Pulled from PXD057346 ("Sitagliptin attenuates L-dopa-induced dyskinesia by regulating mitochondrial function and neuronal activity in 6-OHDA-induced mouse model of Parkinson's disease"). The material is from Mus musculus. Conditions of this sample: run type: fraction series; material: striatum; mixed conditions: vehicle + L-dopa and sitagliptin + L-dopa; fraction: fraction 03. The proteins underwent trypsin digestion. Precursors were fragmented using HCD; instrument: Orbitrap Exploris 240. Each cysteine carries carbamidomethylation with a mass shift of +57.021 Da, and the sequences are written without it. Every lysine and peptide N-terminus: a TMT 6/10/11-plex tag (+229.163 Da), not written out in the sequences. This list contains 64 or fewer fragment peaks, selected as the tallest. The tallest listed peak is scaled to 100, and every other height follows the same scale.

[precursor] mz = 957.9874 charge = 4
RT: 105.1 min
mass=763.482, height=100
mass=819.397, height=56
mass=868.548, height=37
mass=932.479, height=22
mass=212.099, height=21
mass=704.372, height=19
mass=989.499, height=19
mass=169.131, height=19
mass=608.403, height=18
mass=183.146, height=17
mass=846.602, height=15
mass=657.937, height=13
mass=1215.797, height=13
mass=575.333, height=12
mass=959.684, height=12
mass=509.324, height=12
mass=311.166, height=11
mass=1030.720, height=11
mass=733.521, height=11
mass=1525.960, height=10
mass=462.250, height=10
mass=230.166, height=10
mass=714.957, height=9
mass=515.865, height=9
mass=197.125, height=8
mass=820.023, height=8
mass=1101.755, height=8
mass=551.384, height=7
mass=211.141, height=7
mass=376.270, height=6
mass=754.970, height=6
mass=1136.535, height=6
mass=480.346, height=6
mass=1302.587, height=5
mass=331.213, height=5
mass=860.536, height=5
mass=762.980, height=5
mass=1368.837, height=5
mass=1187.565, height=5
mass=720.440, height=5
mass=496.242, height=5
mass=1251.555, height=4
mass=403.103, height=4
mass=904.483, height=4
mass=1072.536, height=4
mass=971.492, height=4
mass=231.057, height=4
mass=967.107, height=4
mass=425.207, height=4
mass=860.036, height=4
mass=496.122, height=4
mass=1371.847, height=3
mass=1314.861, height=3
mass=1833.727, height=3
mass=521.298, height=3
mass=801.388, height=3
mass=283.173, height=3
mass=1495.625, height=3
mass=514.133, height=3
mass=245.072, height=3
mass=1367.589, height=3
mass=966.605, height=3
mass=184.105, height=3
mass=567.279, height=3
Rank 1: TMLEDLGM(+15.99)DDEGDDDPVPLPNVNAAILKK (prob. 0.99)
Molecular formula: C157[13C]12H277N36[15N]3O56S2
Intensity explained: 95%
Backbone bonds with an ion: 23 of 28
Source protein: S-phase kinase-associated protein 1 (Skp1, Q9WTX5)
Protein positions: 29-57
Precursor neutral mass: 3827.920 Da
Residues the ladder does not order: D10-E11, G12-D15, P16-V17
Labelled peaks: internal PV-CO at 169.131, internal PL-CO at 183.146, internal PN-CO at 184.105, internal PV at 197.125, internal PL at 211.141, internal PN at 212.099, whole tag at 230.166, internal DD at 231.057, internal ED at 245.072, internal PNV at 311.166, b1 at 331.213, y1 at 376.270, internal GDDD at 403.103, internal PNVN at 425.207, b2 at 462.250, y4++ at 480.346, internal PNVNA at 496.242, y10+++ at 509.324, y5++ at 515.865, internal PLPNV at 521.298, y6++ at 551.384, internal PNVNAA at 567.279, b3 at 575.333, y7++ at 608.403, y8++ at 657.937, b4 at 704.372, y9++ at 714.957, y2 at 733.521, y10-NH3++ at 754.970, y10++ at 763.482, b5-H2O at 801.388, b5 at 819.397, y11++ at 820.023, y3 at 846.602, y12-NH3++ at 860.036, y12-NH3++ iso1 at 860.536, y12++ at 868.548, a6 at 904.483, b6 at 932.479, y4 at 959.684, y14++ at 966.605, y14++ iso1 at 967.107, b7-H2O at 971.492, b7 at 989.499, y5 at 1030.720, b8-CH4SO at 1072.536, y6 at 1101.755, b8 at 1136.535, b9-CH4SO at 1187.565, y7 at 1215.797, b9 at 1251.555, b10-CH4SO at 1302.587, y8 at 1314.861, b11 at 1495.625, y10 at 1525.960, b15-CH4SO at 1833.727